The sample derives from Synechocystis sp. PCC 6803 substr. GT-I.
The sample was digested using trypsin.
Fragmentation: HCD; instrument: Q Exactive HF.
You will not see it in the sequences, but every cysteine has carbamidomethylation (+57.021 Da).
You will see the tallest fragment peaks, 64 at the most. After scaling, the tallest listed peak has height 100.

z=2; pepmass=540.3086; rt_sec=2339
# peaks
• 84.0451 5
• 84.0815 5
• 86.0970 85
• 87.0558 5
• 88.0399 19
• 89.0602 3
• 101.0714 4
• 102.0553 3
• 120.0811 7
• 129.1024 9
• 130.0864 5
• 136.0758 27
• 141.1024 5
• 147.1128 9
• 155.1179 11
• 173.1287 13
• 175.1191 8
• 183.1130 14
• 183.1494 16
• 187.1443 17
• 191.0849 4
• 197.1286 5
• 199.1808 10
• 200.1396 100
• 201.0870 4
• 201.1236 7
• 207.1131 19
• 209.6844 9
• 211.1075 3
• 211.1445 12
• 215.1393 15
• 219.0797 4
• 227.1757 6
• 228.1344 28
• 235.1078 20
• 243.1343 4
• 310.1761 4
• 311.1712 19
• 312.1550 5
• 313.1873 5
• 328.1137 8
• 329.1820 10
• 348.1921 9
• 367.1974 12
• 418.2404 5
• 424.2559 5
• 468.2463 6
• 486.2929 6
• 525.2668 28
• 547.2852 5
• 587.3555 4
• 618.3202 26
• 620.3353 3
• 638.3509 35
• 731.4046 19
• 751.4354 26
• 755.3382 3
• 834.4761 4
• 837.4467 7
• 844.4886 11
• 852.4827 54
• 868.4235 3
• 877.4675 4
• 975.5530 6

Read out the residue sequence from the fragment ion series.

The neutral mass calculated from the precursor m/z 540.3086 and charge 2+ is 1078.603 Da.

y ladder, starting at 19.018 for water plus a proton, read from the C-terminus:
y1 147.1128: +128.0950 = K
y2 310.1761: +163.0633 = Y
y3 367.1974: +57.0213 = G
y4 468.2463: +101.0489 = T
y5 525.2668: +57.0205 = G
y6 638.3509: +113.0841 = L/I
y7 751.4354: +113.0845 = L/I
y8 852.4827: +101.0473 = T
Difference between MH+ and the last y ion: 227.13 = a gap that may be A + R, or L/I + N, or Q + V (this step gives no order)

b ladder as read from the N-terminus, with a proton (1.007) as the base:
b2 228.1344: +227.1271 = a gap that may be A + R, or L/I + N, or Q + V (this step gives no order)
b3 329.1820: +101.0476 = T

These steps get as far as (227.1271 Da)TLLGTGYK, leaving the gaps open. Any L could be I.

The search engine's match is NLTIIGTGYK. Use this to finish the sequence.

NL weighs 227.127, for the gap of 227.1271.
Peptide mass: 1078.602 Da (calculated).

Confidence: almost certain, 99%
Explained peaks: 200.1396 a(2); 86.0970 L/I immonium; 852.4827 y(8); 638.3509 y(6); 525.2668 y(5); 228.1344 b(2); 136.0758 Y immonium; 751.4354 y(7); 311.1712 b(3)-H2O; 187.1443 LT-CO internal; 215.1393 LT internal; 367.1974 y(3); 199.1808 II-CO internal; 329.1820 b(3); 147.1128 y(1); 129.1024 y(1)-H2O; 227.1757 II internal; 468.2463 y(4); 424.2559 b(4)-H2O; 197.1286 LT-H2O internal; 84.0815 K-NH3 immonium; 312.1550 b(3)-NH3; 130.0864 y(1)-NH3; 87.0558 a(1); 310.1761 y(2); 834.4761 y(8)-H2O; 620.3353 y(6)-H2O; 211.1075 b(2)-NH3